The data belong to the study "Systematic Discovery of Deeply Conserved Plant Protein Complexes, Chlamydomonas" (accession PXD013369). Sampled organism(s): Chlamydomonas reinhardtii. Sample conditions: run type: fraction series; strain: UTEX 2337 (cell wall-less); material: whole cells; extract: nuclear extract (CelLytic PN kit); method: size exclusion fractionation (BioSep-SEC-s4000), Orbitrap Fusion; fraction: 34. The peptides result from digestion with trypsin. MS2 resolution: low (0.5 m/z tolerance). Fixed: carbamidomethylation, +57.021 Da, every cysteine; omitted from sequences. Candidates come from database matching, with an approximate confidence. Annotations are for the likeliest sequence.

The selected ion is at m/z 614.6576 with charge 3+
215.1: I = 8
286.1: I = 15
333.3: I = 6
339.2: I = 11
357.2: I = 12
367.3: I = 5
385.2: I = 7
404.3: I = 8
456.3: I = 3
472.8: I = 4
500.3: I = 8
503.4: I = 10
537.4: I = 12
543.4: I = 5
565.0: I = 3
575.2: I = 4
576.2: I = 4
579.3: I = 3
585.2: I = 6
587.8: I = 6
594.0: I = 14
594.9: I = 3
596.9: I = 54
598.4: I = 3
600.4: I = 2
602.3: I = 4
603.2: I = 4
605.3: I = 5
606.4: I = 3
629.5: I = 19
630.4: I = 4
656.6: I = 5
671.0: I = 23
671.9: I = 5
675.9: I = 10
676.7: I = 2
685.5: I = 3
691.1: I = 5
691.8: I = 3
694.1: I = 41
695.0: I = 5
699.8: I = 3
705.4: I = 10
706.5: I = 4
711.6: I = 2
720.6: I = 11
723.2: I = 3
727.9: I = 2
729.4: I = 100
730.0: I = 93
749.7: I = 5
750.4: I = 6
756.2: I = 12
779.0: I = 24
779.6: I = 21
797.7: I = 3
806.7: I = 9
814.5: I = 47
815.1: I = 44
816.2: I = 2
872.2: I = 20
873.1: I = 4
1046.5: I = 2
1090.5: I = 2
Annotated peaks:
  472.8 y_9^2
  537.4 y_10^2
  594.0 y_11^2
  629.5 y_12^2
  694.1 y_13^2
  729.4 y_14^2
  779.0 y_15^2
  814.5 y_16^2
  872.2 y_17^2
  215.1 b_2
  286.1 b_3
  385.2 b_4
  456.3 b_5
  699.8 b_15^2
  756.2 b_16^2
  720.6 y_14-18^2
  367.3 b_4-18
  357.2 a_4
Best hit: VDAVAEALEADTAAALRR (confidence 99%)
Theoretical neutral mass: 1840.9643 Da | Intensity explained: 45% | Cleavages seen: 11 of 17 | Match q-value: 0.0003 | Species: Chlamydomonas reinhardtii